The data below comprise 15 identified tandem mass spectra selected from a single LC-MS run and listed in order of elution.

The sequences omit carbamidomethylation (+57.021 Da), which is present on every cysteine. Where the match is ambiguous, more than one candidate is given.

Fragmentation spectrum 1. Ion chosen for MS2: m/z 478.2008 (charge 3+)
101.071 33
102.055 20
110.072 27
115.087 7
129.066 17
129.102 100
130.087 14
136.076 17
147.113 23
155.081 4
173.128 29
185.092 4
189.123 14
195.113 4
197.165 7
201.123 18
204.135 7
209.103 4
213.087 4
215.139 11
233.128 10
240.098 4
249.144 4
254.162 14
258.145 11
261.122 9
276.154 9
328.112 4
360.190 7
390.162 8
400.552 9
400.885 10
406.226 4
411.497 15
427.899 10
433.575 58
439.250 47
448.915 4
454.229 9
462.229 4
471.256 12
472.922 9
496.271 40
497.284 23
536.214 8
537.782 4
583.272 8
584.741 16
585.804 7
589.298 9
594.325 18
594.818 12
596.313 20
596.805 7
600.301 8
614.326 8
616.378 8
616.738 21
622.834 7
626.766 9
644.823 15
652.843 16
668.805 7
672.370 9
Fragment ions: [(147.113, "y1 +K"), (276.154, "y2 +E"), (616.738, "y10(2+)"), (411.497, "y10(3+)"), (201.123, "b2 +LS"), (129.102, "y1-H2O"), (130.087, "y1-NH3"), (258.145, "y2-H2O"), (584.741, "y10-CH4SO(2+)"), (173.128, "a2"), (102.055, "imm. E"), (110.072, "imm. H")]
Candidate sequences:
1) LSPDDDHM(+15.99)TEEK | fairly confident

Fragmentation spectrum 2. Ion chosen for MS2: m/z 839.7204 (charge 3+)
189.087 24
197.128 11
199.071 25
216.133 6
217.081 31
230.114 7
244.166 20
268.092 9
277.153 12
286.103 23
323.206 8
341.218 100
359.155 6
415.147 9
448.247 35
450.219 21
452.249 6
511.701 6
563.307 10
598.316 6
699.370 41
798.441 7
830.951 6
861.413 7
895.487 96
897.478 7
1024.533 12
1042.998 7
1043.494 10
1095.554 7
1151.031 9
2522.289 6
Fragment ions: [(244.166, "y2 +PK"), (341.218, "y3 +P"), (598.316, "y5 +EQ"), (699.370, "y6 +T"), (798.441, "y7 +V"), (895.487, "y8 +P"), (448.247, "y8(2+)"), (1024.533, "y9 +E"), (1095.554, "y10 +A"), (1042.998, "y19(2+)"), (1151.031, "y21(2+) +SE"), (217.081, "b2 +DT"), (323.206, "y3-H2O"), (452.249, "y4-NH3"), (199.071, "b2-H2O"), (286.103, "b3-H2O"), (415.147, "b4-H2O"), (189.087, "a2"), (197.128, "internal PV"), (230.114, "internal TQ"), (359.155, "internal QTE"), (1043.494, "y19(2+) isotope")]
Candidate sequences:
1) DTSEGTQTETKDEAEPVTEQPPK | fairly confident

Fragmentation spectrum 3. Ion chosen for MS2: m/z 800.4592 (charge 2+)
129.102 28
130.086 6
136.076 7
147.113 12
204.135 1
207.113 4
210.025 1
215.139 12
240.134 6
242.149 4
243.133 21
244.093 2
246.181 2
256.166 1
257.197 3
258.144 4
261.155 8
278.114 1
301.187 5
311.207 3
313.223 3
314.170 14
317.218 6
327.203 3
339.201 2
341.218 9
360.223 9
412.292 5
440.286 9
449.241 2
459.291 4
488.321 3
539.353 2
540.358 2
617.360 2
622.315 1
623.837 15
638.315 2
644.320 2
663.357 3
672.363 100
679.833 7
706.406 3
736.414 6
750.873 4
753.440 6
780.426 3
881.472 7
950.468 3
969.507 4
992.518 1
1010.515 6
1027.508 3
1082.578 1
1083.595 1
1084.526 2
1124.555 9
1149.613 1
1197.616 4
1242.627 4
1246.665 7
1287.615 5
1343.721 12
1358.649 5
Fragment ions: [(147.113, "y1 +K"), (317.218, "y3 +GL"), (706.406, "y6 +FLE"), (1149.613, "y10"), (1246.665, "y11 +P"), (623.837, "y11(2+)"), (1343.721, "y12 +P"), (672.363, "y12(2+)"), (736.414, "y13(2+) +K"), (257.197, "b2 +KK"), (129.102, "y1-H2O"), (130.086, "y1-NH3"), (663.357, "y12-H2O(2+)"), (215.139, "internal LE-CO"), (240.134, "internal KE-H2O"), (243.133, "internal LE"), (258.144, "internal KE"), (638.315, "internal PPAKED")]
Candidate sequences:
1) KKPPAKEDFLEGLK | confident

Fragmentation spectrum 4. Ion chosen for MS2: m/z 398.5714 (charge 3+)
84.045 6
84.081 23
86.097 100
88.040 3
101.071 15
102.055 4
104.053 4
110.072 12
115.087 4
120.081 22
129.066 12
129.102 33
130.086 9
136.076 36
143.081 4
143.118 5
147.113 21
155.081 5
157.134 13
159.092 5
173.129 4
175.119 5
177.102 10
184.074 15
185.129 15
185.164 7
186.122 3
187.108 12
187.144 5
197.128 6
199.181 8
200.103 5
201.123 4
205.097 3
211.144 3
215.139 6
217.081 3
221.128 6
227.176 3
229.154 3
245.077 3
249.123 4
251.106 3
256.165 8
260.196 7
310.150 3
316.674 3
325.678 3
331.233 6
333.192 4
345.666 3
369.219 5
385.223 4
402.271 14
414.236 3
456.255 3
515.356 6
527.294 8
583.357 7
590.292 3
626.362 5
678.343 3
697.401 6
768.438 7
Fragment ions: [(147.113, "y1 +K"), (385.223, "y3 +HT"), (456.255, "y4 +A"), (527.294, "y5 +A"), (626.362, "y6 +V"), (697.401, "y7 +A"), (768.438, "y8 +A"), (129.066, "b2 +GA"), (200.103, "b3 +A"), (129.102, "y1-H2O"), (130.086, "y1-NH3"), (101.071, "a2"), (256.165, "internal AAL"), (310.150, "internal AHT"), (84.081, "imm. K-NH3"), (86.097, "imm. L/I"), (110.072, "imm. H")]
Candidate sequences:
1) GAALIAAVAAHTK | confident

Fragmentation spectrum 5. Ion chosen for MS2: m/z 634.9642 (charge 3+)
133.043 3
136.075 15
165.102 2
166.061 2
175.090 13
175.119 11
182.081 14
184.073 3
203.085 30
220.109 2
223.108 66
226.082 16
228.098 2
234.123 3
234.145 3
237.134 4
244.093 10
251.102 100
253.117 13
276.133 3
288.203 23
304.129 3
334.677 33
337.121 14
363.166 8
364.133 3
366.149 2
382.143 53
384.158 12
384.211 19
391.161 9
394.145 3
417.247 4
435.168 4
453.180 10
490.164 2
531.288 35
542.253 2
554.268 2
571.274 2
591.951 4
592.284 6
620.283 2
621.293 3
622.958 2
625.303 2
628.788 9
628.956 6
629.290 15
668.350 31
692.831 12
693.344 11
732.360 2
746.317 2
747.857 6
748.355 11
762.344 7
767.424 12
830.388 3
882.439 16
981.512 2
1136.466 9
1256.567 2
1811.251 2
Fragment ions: [(175.119, "y1 +R"), (288.203, "y2 +L"), (417.247, "y3 +E"), (531.288, "y4 +N"), (668.350, "y5 +H"), (334.677, "y5(2+)"), (384.211, "y6(2+) +V"), (882.439, "y7 +D"), (981.512, "y8 +V"), (571.274, "y9(2+) +C"), (1256.567, "y10 +D"), (628.788, "y10(2+)"), (692.831, "y11(2+) +K"), (591.951, "y14(3+) +NFQ"), (244.093, "b2 +(+42.01)-SN"), (391.161, "b3 +F"), (762.344, "b6 +QKD"), (1136.466, "b9 +CVD"), (747.857, "y12-H2O(2+)"), (748.355, "y12-NH3(2+)"), (226.082, "b2-H2O"), (453.180, "b7-NH3(2+)"), (363.166, "a3"), (628.956, "p-H2O(3+)"), (629.290, "p-NH3(3+)"), (237.134, "internal VH"), (276.133, "internal FQ"), (133.043, "imm. C(cam)"), (592.284, "y14(3+) isotope")]
Candidate sequences:
1) (+42.01)-SNFQKDCVDVHNELR | confident

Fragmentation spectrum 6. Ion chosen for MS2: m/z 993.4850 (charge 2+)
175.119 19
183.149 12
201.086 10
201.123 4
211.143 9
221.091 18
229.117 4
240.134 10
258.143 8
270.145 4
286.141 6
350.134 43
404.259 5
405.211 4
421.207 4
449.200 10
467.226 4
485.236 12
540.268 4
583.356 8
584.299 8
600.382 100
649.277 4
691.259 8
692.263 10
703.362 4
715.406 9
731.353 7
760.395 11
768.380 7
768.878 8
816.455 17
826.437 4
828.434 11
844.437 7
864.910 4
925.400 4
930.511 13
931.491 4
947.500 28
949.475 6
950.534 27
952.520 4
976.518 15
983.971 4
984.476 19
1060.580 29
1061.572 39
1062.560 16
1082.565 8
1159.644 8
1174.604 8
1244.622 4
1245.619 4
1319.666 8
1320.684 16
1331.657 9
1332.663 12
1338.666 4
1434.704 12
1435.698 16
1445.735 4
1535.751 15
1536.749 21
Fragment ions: [(703.362, "y6"), (760.395, "y7 +G"), (930.511, "y9 +GI"), (1174.604, "y11 +IM"), (864.910, "y15(2+)"), (258.143, "b2 +EK"), (405.211, "b3 +F"), (649.277, "b5 +ED"), (1319.666, "y12-H2O"), (1320.684, "y12-NH3"), (1434.704, "y13-H2O"), (1435.698, "y13-NH3"), (240.134, "b2-H2O"), (984.476, "p-H2O(2+)")]
Candidate sequences:
1) EKFEDYIMGIGANNKEK | fairly confident

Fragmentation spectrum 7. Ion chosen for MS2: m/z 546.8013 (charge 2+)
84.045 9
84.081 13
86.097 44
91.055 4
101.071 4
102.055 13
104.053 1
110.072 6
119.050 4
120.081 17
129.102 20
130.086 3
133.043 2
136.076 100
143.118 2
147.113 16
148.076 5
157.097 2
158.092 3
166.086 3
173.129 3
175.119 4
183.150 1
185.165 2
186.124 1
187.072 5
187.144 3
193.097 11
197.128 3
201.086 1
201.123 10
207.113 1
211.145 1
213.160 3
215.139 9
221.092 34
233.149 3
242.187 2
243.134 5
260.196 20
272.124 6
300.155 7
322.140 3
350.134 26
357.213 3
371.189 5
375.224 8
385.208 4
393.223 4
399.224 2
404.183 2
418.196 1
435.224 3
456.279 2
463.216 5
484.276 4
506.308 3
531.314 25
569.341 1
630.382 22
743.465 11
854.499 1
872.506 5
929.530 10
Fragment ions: [(147.113, "y1 +K"), (260.196, "y2 +I"), (375.224, "y3 +D"), (531.314, "y5 +GV"), (630.382, "y6 +V"), (743.465, "y7 +L"), (872.506, "y8 +E"), (929.530, "y9 +G"), (221.092, "b2 +YG"), (350.134, "b3 +E"), (463.216, "b4 +L"), (129.102, "y1-H2O"), (130.086, "y1-NH3"), (242.187, "y2-H2O"), (357.213, "y3-H2O"), (456.279, "y4-H2O"), (854.499, "y8-H2O"), (193.097, "a2"), (322.140, "a3"), (435.224, "a4"), (157.097, "internal VG"), (185.165, "internal LV-CO"), (187.072, "internal GE"), (213.160, "internal LV"), (215.139, "internal EL-CO"), (243.134, "internal EL"), (272.124, "internal GVD"), (300.155, "internal GEL"), (385.208, "internal GVDI"), (399.224, "internal GELV"), (84.045, "imm. E-H2O"), (84.081, "imm. K-NH3"), (86.097, "imm. L/I"), (102.055, "imm. E"), (136.076, "imm. Y")]
Candidate sequences:
1) YGELVGVDIK | confident

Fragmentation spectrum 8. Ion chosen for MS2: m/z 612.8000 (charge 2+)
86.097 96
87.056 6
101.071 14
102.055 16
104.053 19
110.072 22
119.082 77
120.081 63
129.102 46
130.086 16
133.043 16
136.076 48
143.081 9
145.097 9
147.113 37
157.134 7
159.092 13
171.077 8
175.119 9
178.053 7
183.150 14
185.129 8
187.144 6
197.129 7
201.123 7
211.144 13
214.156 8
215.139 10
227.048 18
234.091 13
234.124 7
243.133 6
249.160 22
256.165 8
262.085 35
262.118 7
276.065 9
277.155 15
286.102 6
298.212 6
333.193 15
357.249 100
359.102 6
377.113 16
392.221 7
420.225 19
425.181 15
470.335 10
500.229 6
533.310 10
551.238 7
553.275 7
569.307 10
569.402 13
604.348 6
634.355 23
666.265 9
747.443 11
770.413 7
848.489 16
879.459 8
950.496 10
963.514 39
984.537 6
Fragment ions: [(147.113, "y1 +K"), (333.193, "y2 +W"), (420.225, "y3 +S"), (533.310, "y4 +L"), (634.355, "y5 +T"), (747.443, "y6 +I"), (848.489, "y7 +T"), (963.514, "y8 +D"), (262.085, "b2 +TC"), (377.113, "b3 +D"), (129.102, "y1-H2O"), (130.086, "y1-NH3"), (553.275, "y9-H2O(2+)"), (359.102, "b3-H2O"), (234.091, "a2"), (86.097, "imm. L/I"), (133.043, "imm. C(cam)"), (159.092, "imm. W")]
Candidate sequences:
1) TCDTITLSWK | confident

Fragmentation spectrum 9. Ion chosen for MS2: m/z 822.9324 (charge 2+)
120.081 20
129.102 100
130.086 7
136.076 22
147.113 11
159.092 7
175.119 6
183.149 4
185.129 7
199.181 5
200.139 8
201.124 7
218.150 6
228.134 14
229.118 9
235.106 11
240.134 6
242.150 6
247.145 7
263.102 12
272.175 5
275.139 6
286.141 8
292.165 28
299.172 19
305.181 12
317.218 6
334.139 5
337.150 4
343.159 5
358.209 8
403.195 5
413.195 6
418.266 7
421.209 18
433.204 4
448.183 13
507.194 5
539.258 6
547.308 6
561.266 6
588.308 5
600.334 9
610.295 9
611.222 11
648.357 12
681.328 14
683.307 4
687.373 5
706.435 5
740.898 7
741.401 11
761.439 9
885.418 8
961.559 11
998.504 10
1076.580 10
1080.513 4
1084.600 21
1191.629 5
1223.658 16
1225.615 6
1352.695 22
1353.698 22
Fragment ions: [(147.113, "y1 +K"), (218.150, "y2 +A"), (305.181, "y3 +S"), (418.266, "y4 +L"), (547.308, "y5 +E"), (648.357, "y6 +T"), (761.439, "y7 +L"), (961.559, "y9 +SL"), (1076.580, "y10 +D"), (1223.658, "y11 +F"), (1352.695, "y12 +E"), (740.898, "y13(2+) +K"), (292.165, "b2 +YK"), (421.209, "b3 +E"), (683.307, "b5 +FD"), (129.102, "y1-H2O"), (130.086, "y1-NH3"), (200.139, "y2-H2O"), (201.124, "y2-NH3"), (275.139, "b2-NH3"), (403.195, "b3-H2O"), (433.204, "b7-H2O(2+)"), (120.081, "imm. F"), (136.076, "imm. Y"), (741.401, "y13(2+) isotope"), (1353.698, "y12 isotope")]
Candidate sequences:
1) YKEFDSLLTELSAK isolated at M+1 | fairly confident

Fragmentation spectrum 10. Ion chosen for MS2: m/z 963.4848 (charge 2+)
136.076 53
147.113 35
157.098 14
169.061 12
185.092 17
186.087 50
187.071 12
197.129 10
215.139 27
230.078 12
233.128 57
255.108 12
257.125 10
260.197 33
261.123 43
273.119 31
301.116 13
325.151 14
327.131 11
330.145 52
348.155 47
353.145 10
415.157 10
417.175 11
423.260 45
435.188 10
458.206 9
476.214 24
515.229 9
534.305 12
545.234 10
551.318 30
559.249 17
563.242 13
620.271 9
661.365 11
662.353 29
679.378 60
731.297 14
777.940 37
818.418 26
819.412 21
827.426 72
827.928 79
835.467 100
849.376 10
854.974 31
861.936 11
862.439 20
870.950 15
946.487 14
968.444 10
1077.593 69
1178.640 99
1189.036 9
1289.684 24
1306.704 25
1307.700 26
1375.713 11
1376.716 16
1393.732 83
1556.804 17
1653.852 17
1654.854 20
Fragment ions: [(147.113, "y1 +K"), (260.197, "y2 +L"), (423.260, "y3 +Y"), (551.318, "y4 +Q"), (679.378, "y5 +Q"), (835.467, "y7 +GV"), (1077.593, "y9 +LE"), (1178.640, "y10 +T"), (1306.704, "y11 +Q"), (1393.732, "y12 +S"), (1556.804, "y13 +Y"), (1653.852, "y14 +P"), (827.426, "y14(2+)"), (870.950, "y15(2+) +S"), (186.087, "b2 +AN"), (273.119, "b3 +S"), (620.271, "b6 +PYS"), (849.376, "b8 +QT"), (662.353, "y5-NH3"), (1289.684, "y11-NH3"), (1375.713, "y12-H2O"), (1376.716, "y12-NH3"), (818.418, "y14-H2O(2+)"), (861.936, "y15-H2O(2+)"), (862.439, "y15-NH3(2+)"), (169.061, "b2-NH3"), (255.108, "b3-H2O"), (353.145, "b4-NH3"), (515.229, "b5-H2O"), (731.297, "b7-NH3"), (157.098, "internal GV"), (185.092, "internal SP"), (187.071, "internal EG"), (197.129, "internal TL-H2O"), (215.139, "internal TL"), (233.128, "internal PY-CO"), (257.125, "internal QQ"), (261.123, "internal PY"), (330.145, "internal SPY-H2O"), (348.155, "internal SPY"), (435.188, "internal SPYS"), (476.214, "internal PYSQ"), (136.076, "imm. Y"), (827.928, "y14(2+) isotope"), (1307.700, "y11 isotope"), (1654.854, "y14 isotope")]
Candidate sequences:
1) ANSPYSQTLEGVQQYLK | confident

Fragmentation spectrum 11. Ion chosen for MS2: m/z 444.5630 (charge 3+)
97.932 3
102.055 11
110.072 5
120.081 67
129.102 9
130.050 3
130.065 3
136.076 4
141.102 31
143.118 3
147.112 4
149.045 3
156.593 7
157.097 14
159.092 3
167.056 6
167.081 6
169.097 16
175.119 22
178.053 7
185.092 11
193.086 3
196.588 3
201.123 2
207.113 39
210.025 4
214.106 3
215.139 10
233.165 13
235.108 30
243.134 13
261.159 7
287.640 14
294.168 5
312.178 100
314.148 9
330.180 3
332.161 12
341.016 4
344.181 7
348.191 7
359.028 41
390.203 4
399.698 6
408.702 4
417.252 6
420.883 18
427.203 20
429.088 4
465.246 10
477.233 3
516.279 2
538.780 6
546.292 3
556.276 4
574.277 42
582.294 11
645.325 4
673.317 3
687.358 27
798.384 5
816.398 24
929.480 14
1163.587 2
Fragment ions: [(175.119, "y1 +R"), (312.178, "y2 +H"), (156.593, "y2(2+)"), (427.203, "y3 +D"), (214.106, "y3(2+)"), (574.277, "y4 +F"), (287.640, "y4(2+)"), (687.358, "y5 +L"), (344.181, "y5(2+)"), (816.398, "y6 +E"), (408.702, "y6(2+)"), (929.480, "y7 +L"), (465.246, "y7(2+)"), (538.780, "y8(2+) +F"), (1163.587, "y9 +S"), (582.294, "y9(2+)"), (420.883, "y10(3+) +P"), (169.097, "b2 +AP"), (516.279, "b5 +SFL"), (645.325, "b6 +E"), (294.168, "y2-H2O"), (798.384, "y6-H2O"), (399.698, "y6-H2O(2+)"), (141.102, "a2"), (157.097, "internal PS-CO"), (167.081, "internal PS-H2O"), (185.092, "internal PS"), (207.113, "internal SF-CO"), (215.139, "internal LE-CO"), (233.165, "internal FL-CO"), (235.108, "internal SF"), (243.134, "internal LE"), (261.159, "internal FL"), (314.148, "internal PSF-H2O"), (330.180, "internal SFL-H2O"), (332.161, "internal PSF"), (348.191, "internal SFL"), (390.203, "internal FLE"), (477.233, "internal SFLE"), (102.055, "imm. E"), (110.072, "imm. H"), (120.081, "imm. F")]
Candidate sequences:
1) APSFLELFDHR | confident

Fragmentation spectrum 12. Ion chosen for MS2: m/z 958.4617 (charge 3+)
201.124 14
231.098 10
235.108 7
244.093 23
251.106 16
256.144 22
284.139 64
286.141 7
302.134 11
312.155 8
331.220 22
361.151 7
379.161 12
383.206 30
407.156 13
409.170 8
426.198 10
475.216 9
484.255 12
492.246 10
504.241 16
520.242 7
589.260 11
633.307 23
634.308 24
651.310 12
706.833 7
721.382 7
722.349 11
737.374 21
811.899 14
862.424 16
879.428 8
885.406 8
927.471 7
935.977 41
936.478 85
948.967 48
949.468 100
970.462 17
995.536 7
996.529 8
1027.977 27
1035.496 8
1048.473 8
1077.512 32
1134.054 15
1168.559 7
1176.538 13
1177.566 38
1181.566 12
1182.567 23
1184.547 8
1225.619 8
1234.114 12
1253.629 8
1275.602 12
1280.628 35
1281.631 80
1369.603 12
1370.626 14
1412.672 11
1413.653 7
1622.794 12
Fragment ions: [(504.241, "y5"), (651.310, "y6 +F"), (722.349, "y7 +A"), (885.406, "y8 +Y"), (1048.473, "y9 +Y"), (1176.538, "y10 +Q"), (1275.602, "y11 +V"), (1412.672, "y12 +H"), (706.833, "y12(2+)"), (1622.794, "y14 +PL"), (811.899, "y14(2+)"), (862.424, "y15(2+) +T"), (970.462, "y17(2+) +TD"), (1027.977, "y18(2+) +D"), (1077.512, "y19(2+) +V"), (1134.054, "y20(2+) +L"), (1177.566, "y21(2+) +S"), (1234.114, "y22(2+) +L"), (244.093, "b3 +GDA"), (407.156, "b4 +Y"), (520.242, "b5 +L"), (1035.496, "b10"), (633.307, "y6-H2O"), (1168.559, "y21-H2O(2+)"), (589.260, "b6-H2O"), (379.161, "a4"), (492.246, "a5")]
Candidate sequences:
1) GDAYLSLVDTDTPLHVQYYAFGNGEK | confident

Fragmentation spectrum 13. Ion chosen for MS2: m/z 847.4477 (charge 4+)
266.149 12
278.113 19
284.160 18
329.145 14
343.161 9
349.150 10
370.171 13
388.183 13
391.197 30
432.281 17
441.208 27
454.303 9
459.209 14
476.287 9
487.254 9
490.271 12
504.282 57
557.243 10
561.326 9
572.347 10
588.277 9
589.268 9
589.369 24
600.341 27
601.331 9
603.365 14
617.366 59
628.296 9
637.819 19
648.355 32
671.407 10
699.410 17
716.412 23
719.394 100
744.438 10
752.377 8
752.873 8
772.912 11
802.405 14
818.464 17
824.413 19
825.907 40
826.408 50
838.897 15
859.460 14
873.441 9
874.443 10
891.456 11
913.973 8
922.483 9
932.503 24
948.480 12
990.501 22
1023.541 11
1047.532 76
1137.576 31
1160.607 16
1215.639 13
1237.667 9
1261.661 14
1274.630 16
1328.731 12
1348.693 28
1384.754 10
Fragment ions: [(432.281, "y4"), (561.326, "y5 +E"), (648.355, "y6 +S"), (719.394, "y7 +A"), (818.464, "y8 +V"), (932.503, "y9 +N"), (1047.532, "y10 +D"), (1160.607, "y11 +I"), (1261.661, "y12 +T"), (1348.693, "y13 +S"), (772.912, "y15(2+) +PV"), (388.183, "b4"), (891.456, "b9"), (370.171, "b4-H2O"), (441.208, "b5-H2O"), (588.277, "b6-H2O"), (802.405, "b8-H2O"), (873.441, "b9-H2O"), (266.149, "internal PVS-H2O"), (284.160, "internal PVS"), (329.145, "internal VND"), (343.161, "internal EVN"), (874.443, "b9-H2O isotope")]
Candidate sequences:
1) ATNTAFTLAKPVIGEVNDPVSTIDNVASETLAK | fairly confident

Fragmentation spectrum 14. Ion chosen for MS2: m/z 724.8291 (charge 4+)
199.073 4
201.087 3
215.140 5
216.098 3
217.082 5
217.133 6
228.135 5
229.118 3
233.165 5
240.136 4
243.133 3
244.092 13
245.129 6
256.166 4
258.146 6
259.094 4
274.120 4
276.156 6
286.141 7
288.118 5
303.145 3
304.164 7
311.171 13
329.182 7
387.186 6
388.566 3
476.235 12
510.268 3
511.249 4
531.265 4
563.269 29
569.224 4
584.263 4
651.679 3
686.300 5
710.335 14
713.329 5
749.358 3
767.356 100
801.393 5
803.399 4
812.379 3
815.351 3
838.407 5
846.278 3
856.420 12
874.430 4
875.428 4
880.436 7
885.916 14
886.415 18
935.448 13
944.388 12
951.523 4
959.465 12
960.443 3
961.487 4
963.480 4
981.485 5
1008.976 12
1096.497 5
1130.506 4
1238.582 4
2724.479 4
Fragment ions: [(276.156, "y2 +EK"), (476.235, "y4 +AE"), (563.269, "y5 +S"), (710.335, "y6 +F"), (767.356, "y7 +G"), (880.436, "y8 +L"), (981.485, "y9 +T"), (1096.497, "y10 +D"), (1238.582, "y12 +AA"), (244.092, "b3 +ADG"), (686.300, "b7"), (815.351, "b8 +E"), (944.388, "b9 +E"), (258.146, "y2-H2O"), (387.186, "y3-H2O"), (749.358, "y7-H2O"), (963.480, "y9-H2O"), (569.224, "b6-H2O"), (216.098, "a3"), (199.073, "internal DT-H2O"), (201.087, "internal AE"), (215.140, "internal TL"), (217.082, "internal DT"), (229.118, "internal ID"), (243.133, "internal EL"), (256.166, "internal LAA"), (259.094, "internal EE"), (286.141, "internal DGI"), (288.118, "internal ADT")]
Candidate sequences:
1) ADGIDDVEEWANTELAADTLGFSAEEK | confident

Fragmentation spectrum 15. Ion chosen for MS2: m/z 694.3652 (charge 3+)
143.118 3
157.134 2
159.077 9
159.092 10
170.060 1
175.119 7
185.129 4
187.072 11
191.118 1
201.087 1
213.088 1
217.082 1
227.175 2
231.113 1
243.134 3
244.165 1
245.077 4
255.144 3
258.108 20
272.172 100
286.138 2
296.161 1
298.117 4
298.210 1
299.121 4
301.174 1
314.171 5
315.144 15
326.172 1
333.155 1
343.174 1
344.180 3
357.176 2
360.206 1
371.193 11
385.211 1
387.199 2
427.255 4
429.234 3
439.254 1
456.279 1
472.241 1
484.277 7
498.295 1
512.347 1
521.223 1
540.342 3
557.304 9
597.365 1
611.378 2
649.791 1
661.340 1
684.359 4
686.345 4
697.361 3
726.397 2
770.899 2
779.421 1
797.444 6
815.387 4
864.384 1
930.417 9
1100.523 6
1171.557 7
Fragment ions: [(175.119, "y1 +R"), (272.172, "y2 +P"), (387.199, "y3 +D"), (557.304, "y5 +GL"), (686.345, "y6 +E"), (815.387, "y7 +E"), (930.417, "y8 +D"), (1100.523, "y10 +GL"), (1171.557, "y11 +A"), (187.072, "b2 +DA"), (258.108, "b3 +A"), (371.193, "b4 +L"), (484.277, "b5 +L"), (597.365, "b6 +L"), (726.397, "b7 +E"), (797.444, "b8 +A"), (255.144, "y2-NH3"), (159.077, "a2"), (456.279, "a5"), (157.134, "internal AL-CO"), (185.129, "internal AL"), (201.087, "internal EA"), (213.088, "internal DP"), (217.082, "internal DE-CO"), (227.175, "internal LL"), (243.134, "internal LE"), (245.077, "internal DE"), (286.138, "internal GLD"), (296.161, "internal LEA-H2O"), (298.210, "internal ALL"), (314.171, "internal LEA"), (326.172, "internal LDP"), (357.176, "internal AGLD"), (385.211, "internal EAIA"), (427.255, "internal LLEA")]
Candidate sequences:
1) DAALLLEAIAGLDEEGLDPR | confident

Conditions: The material is from Nematostella vectensis. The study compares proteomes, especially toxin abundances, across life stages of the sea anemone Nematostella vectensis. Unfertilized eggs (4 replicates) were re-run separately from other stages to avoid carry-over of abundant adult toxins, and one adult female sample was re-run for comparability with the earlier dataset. Peptides were produced with trypsin as the protease. Note that the data were acquired on Q Exactive with HCD fragmentation.